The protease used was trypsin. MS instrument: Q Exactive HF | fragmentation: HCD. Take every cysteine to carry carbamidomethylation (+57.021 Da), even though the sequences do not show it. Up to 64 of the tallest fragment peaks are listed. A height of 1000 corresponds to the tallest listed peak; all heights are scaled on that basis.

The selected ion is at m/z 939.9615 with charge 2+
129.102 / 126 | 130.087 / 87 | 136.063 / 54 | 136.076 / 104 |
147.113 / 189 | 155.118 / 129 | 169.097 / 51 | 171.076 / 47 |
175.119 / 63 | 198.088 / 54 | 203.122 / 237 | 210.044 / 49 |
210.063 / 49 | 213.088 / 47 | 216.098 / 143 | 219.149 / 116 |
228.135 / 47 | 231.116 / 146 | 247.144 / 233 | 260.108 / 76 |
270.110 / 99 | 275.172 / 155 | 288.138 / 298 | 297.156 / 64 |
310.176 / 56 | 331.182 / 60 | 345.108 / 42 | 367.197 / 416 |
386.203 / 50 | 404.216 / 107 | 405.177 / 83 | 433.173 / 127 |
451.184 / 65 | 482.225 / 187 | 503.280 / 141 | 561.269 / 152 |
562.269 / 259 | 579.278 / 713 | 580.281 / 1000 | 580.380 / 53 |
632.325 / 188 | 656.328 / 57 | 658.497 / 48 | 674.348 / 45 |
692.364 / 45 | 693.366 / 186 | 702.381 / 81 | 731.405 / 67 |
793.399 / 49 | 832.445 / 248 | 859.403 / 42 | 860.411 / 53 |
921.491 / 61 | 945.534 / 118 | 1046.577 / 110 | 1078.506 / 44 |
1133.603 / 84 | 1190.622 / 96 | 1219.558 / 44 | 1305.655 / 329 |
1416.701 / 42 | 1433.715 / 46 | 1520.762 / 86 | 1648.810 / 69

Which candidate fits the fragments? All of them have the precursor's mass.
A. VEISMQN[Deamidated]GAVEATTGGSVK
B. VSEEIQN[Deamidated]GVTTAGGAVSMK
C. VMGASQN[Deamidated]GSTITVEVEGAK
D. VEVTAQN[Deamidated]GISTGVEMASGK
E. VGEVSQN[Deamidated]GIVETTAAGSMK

Option C, VMGASQN[Deamidated]GSTITVEVEGAK. Count of matched b and y ions: 1 for A, 1 for B, 17 for C, 1 for D and 1 for E.

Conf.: 99%
Annotation:
* 1305.655 = y13
* 288.138 = b3
* 832.445 = y8
* 203.122 = a2
* 147.113 = y1
* 632.325 = y6
* 275.172 = y3
* 231.116 = b2
* 216.098 = internal GAS
* 503.280 = y5
* 129.102 = y1-H2O
* 945.534 = y9
* 1046.577 = y10
* 404.216 = y4
* 1190.622 = y12
* 130.087 = y1-NH3
* 1520.762 = y15
* 1133.603 = y11
* 260.108 = internal MGA
* 1648.810 = y17
* 731.405 = y7
* 198.088 = internal GAS-H2O
* 386.203 = y4-H2O
* 1433.715 = y14
* 1416.701 = y14-NH3